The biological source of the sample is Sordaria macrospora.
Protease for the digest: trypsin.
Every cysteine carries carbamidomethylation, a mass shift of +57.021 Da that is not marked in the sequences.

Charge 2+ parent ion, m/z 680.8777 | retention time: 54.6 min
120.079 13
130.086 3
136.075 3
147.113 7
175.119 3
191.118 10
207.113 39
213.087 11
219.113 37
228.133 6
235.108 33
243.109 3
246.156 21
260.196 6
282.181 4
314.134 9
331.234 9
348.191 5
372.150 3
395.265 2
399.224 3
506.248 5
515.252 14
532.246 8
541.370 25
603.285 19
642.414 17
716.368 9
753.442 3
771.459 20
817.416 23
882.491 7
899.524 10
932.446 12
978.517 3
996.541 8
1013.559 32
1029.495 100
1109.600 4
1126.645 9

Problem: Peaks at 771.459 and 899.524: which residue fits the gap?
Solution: Observed 128.065, residue mass 128.059, matched to glutamine (Q).

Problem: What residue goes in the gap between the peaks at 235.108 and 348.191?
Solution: Here the gap is 113.083, a match for leucine or isoleucine (L/I) with its residue mass of 113.084.

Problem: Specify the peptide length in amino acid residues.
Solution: 12 residues.

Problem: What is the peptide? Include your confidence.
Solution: SFINQETPIALK (prob. 0.99)

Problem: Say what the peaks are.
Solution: 147.113 (y(1) +K) | 260.196 (y(2) +L) | 331.234 (y(3) +A) | 541.370 (y(5) +PI) | 642.414 (y(6) +T) | 771.459 (y(7) +E) | 899.524 (y(8) +Q) | 1013.559 (y(9) +N) | 1126.645 (y(10) +I) | 235.108 (b(2) +SF) | 348.191 (b(3) +I) | 130.086 (y(1)-NH3) | 882.491 (y(8)-NH3) | 996.541 (y(9)-NH3) | 207.113 (a(2)) | 228.133 (int IN) | 243.109 (int NQ) | 282.181 (int PIA) | 372.150 (int NQE) | 395.265 (int PIAL) | 120.079 (imm F)